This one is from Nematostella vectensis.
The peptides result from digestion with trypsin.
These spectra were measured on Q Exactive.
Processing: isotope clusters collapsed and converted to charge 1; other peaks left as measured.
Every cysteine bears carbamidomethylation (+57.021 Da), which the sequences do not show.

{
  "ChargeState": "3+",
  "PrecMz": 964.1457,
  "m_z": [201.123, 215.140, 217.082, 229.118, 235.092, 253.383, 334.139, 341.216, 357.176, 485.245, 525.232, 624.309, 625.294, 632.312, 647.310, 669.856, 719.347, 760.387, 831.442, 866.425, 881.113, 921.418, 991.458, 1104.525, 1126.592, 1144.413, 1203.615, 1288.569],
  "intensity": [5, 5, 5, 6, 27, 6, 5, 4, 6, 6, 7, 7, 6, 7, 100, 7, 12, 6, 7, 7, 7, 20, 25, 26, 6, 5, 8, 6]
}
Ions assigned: 201.123 -> b2, 215.140 -> int(LT), 647.310 -> y6, 760.387 -> y7, 831.442 -> y8, 991.458 -> y9, 1104.525 -> y10, 1203.615 -> y11
Rank 1: SLTPSDFCPVWLGQVVLCALPSNSSR (90%)
PTMs: only the fixed ones; Calculated monoisotopic mass: 2889.4153 Da; Precursor mass error: -0.0 ppm; Share of listed intensity explained: 53%; From protein: Uncharacterized protein (NEMVEDRAFT_v1g103525, A7S3X4); Taxon: Nematostella vectensis